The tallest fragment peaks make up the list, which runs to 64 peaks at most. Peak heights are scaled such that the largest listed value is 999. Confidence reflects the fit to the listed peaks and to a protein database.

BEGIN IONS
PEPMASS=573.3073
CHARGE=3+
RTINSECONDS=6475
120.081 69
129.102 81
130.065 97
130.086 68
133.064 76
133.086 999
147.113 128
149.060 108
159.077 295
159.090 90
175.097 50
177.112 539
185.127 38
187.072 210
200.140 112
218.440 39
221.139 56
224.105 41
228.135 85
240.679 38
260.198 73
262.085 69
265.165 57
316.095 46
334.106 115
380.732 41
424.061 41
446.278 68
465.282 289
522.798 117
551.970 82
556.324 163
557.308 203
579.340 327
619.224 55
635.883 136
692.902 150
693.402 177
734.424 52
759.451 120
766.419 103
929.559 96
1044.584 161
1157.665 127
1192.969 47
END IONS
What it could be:
1. DAM[Oxidation]NLLDGIK[Carbamidomethyl]QWLK, moderate, 75%
2. something unlisted, very weak, 25%
Ion assignments: 579.340 = y9(2+) | 159.077 = a2 | 465.282 = y7(2+) | 187.072 = b2 | 557.308 = y4-NH3 | 693.402 = y11(2+) iso1 | 556.324 = y4-H2O | 1044.584 = y8 | 692.902 = y11(2+) | 635.883 = y10(2+) | 147.113 = y1 | 1157.665 = y9 | 759.451 = y5 | 522.798 = y8(2+) | 334.106 = b3 | 200.140 = internal NL-CO | 766.419 = y12(2+) | 929.559 = y7 | 159.090 = imm W | 228.135 = internal NL | 551.970 = precursor-CH4SO(3+) | 129.102 = y1-H2O | 260.198 = y2 | 262.085 = internal M[Oxidation]N | 130.086 = y1-NH3 | 446.278 = y3 | 734.424 = y12-CH4SO(2+) | 316.095 = b3-H2O

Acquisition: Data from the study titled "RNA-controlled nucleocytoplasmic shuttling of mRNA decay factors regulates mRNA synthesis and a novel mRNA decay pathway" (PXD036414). Biological source: Saccharomyces cerevisiae. Conditions of this sample: treatment: anti-FLAG pull-down (bait Xrn1-FLAG); extract: SDS-PAGE in-gel tryptic digest. Proteolytic enzyme: trypsin. Precursors were fragmented using HCD; instrument: Q Exactive.